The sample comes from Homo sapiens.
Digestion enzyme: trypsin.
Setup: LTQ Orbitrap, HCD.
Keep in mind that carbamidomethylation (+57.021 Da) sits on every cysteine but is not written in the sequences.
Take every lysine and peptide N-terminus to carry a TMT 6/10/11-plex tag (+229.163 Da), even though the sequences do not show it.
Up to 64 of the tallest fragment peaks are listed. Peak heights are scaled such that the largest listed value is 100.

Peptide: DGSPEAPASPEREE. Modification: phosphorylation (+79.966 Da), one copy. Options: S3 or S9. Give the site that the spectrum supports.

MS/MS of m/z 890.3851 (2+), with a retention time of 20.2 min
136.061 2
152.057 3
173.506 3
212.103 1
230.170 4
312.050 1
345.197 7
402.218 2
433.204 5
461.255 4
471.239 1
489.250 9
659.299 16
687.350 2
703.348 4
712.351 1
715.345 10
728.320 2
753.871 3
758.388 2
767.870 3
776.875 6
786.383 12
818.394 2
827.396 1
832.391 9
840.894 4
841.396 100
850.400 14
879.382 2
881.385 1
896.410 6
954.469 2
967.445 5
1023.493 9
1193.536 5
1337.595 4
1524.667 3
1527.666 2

The modified residue is S9: DGSPEAPAS(+79.97)PEREE. For b3 at 489.250, b5 at 715.345 and b6 at 786.383, S9 gives a match and placement on S3 gives none.

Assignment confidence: 0.99
Annotated peaks: 433.204 -> y3 | 659.299 -> y5 | 345.197 -> b1 | 402.218 -> b2 | 489.250 -> b3 | 715.345 -> b5 | 786.383 -> b6 | 954.469 -> b8 | 728.320 -> y6-H3PO4 | 896.410 -> y8-H3PO4 | 967.445 -> y9-H3PO4 | 1193.536 -> y11-H3PO4 | 1337.595 -> y13-H3PO4 | 471.239 -> b3-H2O | 1023.493 -> b9-H3PO4 | 703.348 -> b12-H3PO4 2+ | 767.870 -> b13-H3PO4 2+ | 461.255 -> a3 | 687.350 -> a5 | 758.388 -> a6 | 841.396 -> precursor-H3PO4 2+ | 881.385 -> precursor-H2O 2+ | 230.170 -> cleaved tag